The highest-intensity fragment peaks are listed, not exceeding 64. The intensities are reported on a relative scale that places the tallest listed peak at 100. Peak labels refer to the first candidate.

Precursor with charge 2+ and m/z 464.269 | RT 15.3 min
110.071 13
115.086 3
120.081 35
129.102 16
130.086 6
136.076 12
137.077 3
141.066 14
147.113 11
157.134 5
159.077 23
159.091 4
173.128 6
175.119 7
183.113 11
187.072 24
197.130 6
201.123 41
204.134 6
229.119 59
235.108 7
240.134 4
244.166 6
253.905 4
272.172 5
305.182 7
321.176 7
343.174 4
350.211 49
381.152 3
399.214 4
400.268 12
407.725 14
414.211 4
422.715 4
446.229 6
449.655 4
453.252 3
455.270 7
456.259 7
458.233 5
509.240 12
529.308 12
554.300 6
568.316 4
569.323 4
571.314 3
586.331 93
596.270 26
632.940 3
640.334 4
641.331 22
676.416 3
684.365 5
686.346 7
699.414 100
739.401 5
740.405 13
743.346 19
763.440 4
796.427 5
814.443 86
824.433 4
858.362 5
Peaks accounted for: 147.113 [y1 +K], 244.166 [y2 +P], 400.268 [y3 +R], 529.308 [y4 +E], 586.331 [y5 +G], 699.414 [y6 +L], 350.211 [y6(2+)], 814.443 [y7 +D], 407.725 [y7(2+)], 229.119 [b2 +LD], 684.365 [b6], 129.102 [y1-H2O], 130.086 [y1-NH3], 568.316 [y5-H2O], 796.427 [y7-H2O], 399.214 [y7-NH3(2+)], 201.123 [a2], 343.174 [int(GER)], 456.259 [int(LGER)]
Likeliest peptide: LDLGERPK
Certainty: 99%
Also possible: none in contention
Chemical formula: C40H70N12O13 | Calculated monoisotopic mass: 926.5185 Da | Share of listed intensity explained: 58% | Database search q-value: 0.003 | Organism: Mus musculus | Stretches of unproven order: none
Further peaks fit a co-eluting peptide: ADFSGMSSK, 2+, precursor 465.21. Ions: 187.072 [b2], 321.176 [y3], 509.240 [y5], 596.270 [y6], 858.362 [y8]

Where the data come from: organism=Mus musculus. Sample conditions: material: primary myoblasts; genotype: floxed control (Tnf flox); time: 2 days differentiation; extract: cytoplasmic protein fraction. The digesting enzyme was trypsin. Which instrument and fragmentation? Orbitrap Exploris 480 and HCD.